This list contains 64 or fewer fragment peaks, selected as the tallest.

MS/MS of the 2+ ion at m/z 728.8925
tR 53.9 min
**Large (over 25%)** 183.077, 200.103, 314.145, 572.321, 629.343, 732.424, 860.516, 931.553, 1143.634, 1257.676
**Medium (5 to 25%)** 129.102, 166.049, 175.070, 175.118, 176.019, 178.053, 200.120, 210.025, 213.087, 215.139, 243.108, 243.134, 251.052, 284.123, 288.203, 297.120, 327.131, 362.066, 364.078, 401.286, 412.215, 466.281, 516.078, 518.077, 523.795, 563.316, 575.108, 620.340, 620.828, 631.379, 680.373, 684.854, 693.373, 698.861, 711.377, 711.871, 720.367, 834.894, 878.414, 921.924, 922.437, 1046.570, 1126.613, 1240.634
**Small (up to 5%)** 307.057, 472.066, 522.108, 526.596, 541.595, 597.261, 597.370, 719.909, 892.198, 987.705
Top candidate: AQNPDAKTTELIR
Match probability: 0.99
Formula: C61H105N19O22; Matched intensity: 75%; Bond coverage: 11 of 12; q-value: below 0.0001; Protein match: Transcription factor A, mitochondrial (TFAM, Q00059); Position in protein: 70-82; Protein's organism: Homo sapiens; Order not fixed by the main ion series: T9-E10
Fragment matches:
- y10, 1143.634
- b2, 200.103
- y10++, 572.321
- y11++, 629.343
- y6, 732.424
- y11, 1257.676
- y8, 931.553
- b3, 314.145
- b2-NH3, 183.077
- y7, 860.516
- y1, 175.118
- y11-NH3++, 620.828
- b3-NH3, 297.120
- int(EL-CO), 215.139
- int(EL), 243.134
- y8++, 466.281
- y5, 631.379
- y9++, 523.795
- y10-H2O++, 563.316
- y3, 401.286
- int(QN), 243.108
- int(PD), 213.087
- int(PDA), 284.123
- y2, 288.203
- int(NPD), 327.131
- y11-H2O++, 620.340
- y12++, 693.373
- y10-NH3, 1126.613
- y12-NH3++, 684.854
- int(PDAK), 412.215
- b6, 597.261

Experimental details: Organisms in this study: Homo sapiens and Mus musculus. Enzyme: trypsin. Instrument = Q Exactive.